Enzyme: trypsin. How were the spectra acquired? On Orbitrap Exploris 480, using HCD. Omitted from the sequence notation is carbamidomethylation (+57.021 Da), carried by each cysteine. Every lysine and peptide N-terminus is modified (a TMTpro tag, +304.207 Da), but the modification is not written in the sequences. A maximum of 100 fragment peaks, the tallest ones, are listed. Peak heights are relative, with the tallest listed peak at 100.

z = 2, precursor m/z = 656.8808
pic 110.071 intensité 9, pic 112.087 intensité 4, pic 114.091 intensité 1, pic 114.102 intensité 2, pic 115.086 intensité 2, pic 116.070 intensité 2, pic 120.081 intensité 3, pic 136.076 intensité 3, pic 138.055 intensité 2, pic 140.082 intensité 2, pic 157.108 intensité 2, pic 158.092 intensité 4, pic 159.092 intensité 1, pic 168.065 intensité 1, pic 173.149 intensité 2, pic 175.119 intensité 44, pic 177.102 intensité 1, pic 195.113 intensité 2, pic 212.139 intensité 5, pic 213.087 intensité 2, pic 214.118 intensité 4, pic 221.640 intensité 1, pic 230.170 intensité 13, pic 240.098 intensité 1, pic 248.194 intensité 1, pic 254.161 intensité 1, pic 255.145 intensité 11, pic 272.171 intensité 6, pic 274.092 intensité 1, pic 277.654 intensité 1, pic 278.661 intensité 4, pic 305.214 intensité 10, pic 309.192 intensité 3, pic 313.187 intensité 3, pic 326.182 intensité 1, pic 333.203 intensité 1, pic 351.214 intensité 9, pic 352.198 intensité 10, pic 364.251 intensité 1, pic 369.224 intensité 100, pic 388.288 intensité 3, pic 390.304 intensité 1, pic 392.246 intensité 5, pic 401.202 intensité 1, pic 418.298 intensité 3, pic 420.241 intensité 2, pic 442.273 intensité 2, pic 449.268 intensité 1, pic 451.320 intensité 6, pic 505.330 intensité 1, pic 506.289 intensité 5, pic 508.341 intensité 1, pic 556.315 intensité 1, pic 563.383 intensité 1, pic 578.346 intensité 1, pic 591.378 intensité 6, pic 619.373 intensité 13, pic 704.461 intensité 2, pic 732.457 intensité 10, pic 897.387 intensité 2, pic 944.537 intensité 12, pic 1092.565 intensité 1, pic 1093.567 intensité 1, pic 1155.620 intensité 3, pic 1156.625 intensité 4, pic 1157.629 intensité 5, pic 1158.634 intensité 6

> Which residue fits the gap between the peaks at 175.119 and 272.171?
The peaks are 97.052 apart, matching proline (P) with residue mass 97.053.

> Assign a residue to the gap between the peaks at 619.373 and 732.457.
They sit 113.084 apart, and that matches leucine or isoleucine (L/I) (residue mass 113.084).

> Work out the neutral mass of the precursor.
Multiplying (m/z − 1.00728) by 2 gives a neutral mass of 1311.747 Da.

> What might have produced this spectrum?
SGGLLPDPPR
Chance of being right: 0.99
Lower-ranked matches: none found

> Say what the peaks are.
175.12 y1+ | 272.17 y2+ | 369.22 y3+ | 392.25 b1+ | 449.27 b2+ | 506.29 b3+ | 619.37 b4+ | 732.46 b5+ | 944.54 b7+ | 157.11 y1-H2O+ | 158.09 y1-NH3+ | 254.16 y2-H2O+ | 255.15 y2-NH3+ | 351.21 y3-H2O+ | 352.20 y3-NH3+ | 364.25 a1+ | 591.38 a4+ | 704.46 a5+ | 195.11 internal PP | 213.09 internal PD | 112.09 Imm-R-NH3 | 305.21 tag ion

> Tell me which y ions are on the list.
y1, y2 and y3.